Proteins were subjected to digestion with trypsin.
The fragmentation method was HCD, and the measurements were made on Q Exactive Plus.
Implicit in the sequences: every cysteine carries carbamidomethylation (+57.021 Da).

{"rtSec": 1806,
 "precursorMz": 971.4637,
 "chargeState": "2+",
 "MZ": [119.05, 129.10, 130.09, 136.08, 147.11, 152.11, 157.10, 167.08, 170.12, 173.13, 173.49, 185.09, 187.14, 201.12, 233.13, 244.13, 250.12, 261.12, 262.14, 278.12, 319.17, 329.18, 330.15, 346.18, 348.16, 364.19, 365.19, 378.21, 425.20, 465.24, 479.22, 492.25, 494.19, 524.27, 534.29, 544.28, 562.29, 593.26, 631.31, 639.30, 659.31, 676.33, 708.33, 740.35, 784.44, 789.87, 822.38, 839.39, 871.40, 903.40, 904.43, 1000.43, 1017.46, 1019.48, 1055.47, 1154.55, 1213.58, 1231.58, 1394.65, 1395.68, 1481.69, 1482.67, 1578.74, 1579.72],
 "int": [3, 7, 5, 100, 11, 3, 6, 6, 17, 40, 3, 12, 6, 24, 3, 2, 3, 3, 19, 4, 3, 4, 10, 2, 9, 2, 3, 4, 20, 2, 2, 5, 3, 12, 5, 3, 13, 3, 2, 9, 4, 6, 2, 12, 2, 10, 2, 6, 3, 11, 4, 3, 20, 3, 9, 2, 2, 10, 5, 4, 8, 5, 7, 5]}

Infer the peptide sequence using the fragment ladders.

At charge 2+, a precursor m/z of 971.4637 gives a neutral mass of 1940.913 Da.

Reading from the C-terminal end, the y series starts at water plus a proton (19.018):
y1 147.11: +128.09 = K
y2 262.14: +115.03 = D
y3 425.20: +163.06 = Y
y4 524.27: +99.07 = V
y5 639.30: +115.03 = D
y6 740.35: +101.05 = T
y7 903.40: +163.05 = Y
y8 1017.46: +114.06 = N
y 1231.58: +214.12 = perhaps L/I + T (order unknown)
y 1394.65: +163.07 = Y
y 1481.69: +87.04 = S
y 1578.74: +97.05 = P
From the final y ion to the whole peptide (MH+): 363.18 = unidentified residues

b ions: N-terminus first, starting mass one proton (1.007):
b2 201.12: +200.11 = perhaps L/I + S, or T + V (order unknown)
b3 364.19: +163.07 = Y

Sequence with mass gaps: [gap 200.11]YPSY[gap 214.12]NYTDVYDK.

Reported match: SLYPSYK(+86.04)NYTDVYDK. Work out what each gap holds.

SL weighs 200.116, for the gap of 200.11.
K(+86.04) weighs 214.132, for the gap of 214.12.
Total: 1940.904 Da calculated, 1940.913 Da from the precursor.

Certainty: 90%
Peak identities:
129.10 y1-H2O
130.09 y1-NH3
136.08 Y immonium
147.11 y1
157.10 int PS-CO
167.08 int PS-H2O
173.13 a2
185.09 int PS
201.12 b2
233.13 int YP-CO
244.13 y2-H2O
250.12 int NY-CO
261.12 int YP
262.14 y2
278.12 int NY
329.18 int K(+86.04)N
330.15 int YPS-H2O
346.18 b3-H2O
348.16 int YPS
364.19 b3
425.20 y3
465.24 int SYK(+86.04)
479.22 int YTDV
492.25 int YK(+86.04)N
524.27 y4
562.29 int PSYK(+86.04)
639.30 y5
676.33 int PSYK(+86.04)N
740.35 y6
789.87 y12^2
839.39 int PSYK(+86.04)NY
871.40 y13^2
903.40 y7
1000.43 y8-NH3
1017.46 y8
1213.58 y9-H2O
1231.58 y9
1394.65 y10
1481.69 y11
1578.74 y12